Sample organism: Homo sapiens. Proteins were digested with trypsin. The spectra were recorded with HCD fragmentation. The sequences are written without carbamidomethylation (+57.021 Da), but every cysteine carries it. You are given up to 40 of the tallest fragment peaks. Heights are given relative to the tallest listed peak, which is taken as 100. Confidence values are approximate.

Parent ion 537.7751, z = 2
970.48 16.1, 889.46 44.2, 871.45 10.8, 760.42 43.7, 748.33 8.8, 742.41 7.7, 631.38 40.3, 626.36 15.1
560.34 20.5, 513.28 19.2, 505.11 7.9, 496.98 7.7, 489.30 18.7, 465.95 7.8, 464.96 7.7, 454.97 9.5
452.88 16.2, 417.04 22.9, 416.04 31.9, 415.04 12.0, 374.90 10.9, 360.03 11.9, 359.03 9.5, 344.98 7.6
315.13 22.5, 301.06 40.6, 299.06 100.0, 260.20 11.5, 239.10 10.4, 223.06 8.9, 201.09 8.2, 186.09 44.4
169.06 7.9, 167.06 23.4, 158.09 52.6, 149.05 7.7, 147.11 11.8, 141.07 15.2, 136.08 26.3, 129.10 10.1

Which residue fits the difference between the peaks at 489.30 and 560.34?
The peaks are 71.04 apart, matching alanine (A) with residue mass 71.04.

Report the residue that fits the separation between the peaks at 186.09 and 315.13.
It works out to 129.04, which fits glutamate (E) (residue mass 129.04).

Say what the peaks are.
- 147.11: y1 +K
- 260.20: y2 +L
- 489.30: y4 +TQ
- 560.34: y5 +A
- 631.38: y6 +A
- 760.42: y7 +Q(deam)
- 889.46: y8 +E
- 186.09: b2 +NA
- 315.13: b3 +E
- 129.10: y1-H2O
- 742.41: y7-H2O
- 871.45: y8-H2O
- 169.06: b2-NH3
- 158.09: a2
- 201.09: internal AE

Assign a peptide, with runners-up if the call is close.
NAEQ(deam)AATQLK, almost certain, 99%

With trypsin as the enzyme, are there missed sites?
The peptide contains none.

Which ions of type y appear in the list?
y1, y2, y4, y5, y6, y7 and y8.

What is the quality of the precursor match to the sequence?
The calculated value is m/z 537.7749, and the resulting error is +0.3 ppm.